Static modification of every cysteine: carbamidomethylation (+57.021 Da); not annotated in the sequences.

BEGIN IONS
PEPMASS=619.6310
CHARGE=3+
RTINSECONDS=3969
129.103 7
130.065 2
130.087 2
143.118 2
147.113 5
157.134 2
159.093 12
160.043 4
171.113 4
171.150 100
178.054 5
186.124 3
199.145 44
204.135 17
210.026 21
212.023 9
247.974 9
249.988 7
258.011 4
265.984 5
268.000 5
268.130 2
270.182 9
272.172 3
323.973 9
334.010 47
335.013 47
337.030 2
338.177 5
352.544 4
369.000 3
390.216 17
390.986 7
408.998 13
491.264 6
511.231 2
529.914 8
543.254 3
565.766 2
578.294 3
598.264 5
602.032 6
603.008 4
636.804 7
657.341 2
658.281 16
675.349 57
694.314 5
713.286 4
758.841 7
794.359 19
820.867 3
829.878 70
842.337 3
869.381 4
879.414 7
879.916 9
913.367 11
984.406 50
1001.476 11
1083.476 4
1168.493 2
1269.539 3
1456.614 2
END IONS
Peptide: VVAAEDRDPNDPSTWGK, 0.99
Modifications: none
Calculated monoisotopic mass: 1855.8701 Da
Explained intensity: 56%
Bond coverage: 13 of 16
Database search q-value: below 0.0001
Precursor neutral mass: 1855.871 Da
Residues the ladder does not order: R7-D8, P9-D11
Interpreted peaks: 171.150 a2 | 829.878 y15++ | 675.349 y6 | 199.145 b2 | 794.359 y14++ | 390.216 y3 | 204.135 y2 | 159.093 W immonium | 1001.476 y9 | 270.182 b3 | 879.916 y16++ iso1 | 758.841 y13++ | 636.804 y11++ | 129.103 y1-H2O | 879.414 y16++ | 491.264 y4 | 694.314 y12++ | 147.113 y1 | 338.177 y6++ | 171.113 internal VA | 820.867 y15-H2O++ | 578.294 y5 | 186.124 y2-H2O | 657.341 y6-H2O | 130.087 y1-NH3 | 143.118 internal VA-CO

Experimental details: The digesting enzyme was trypsin. What were the spectra measured on? Q Exactive.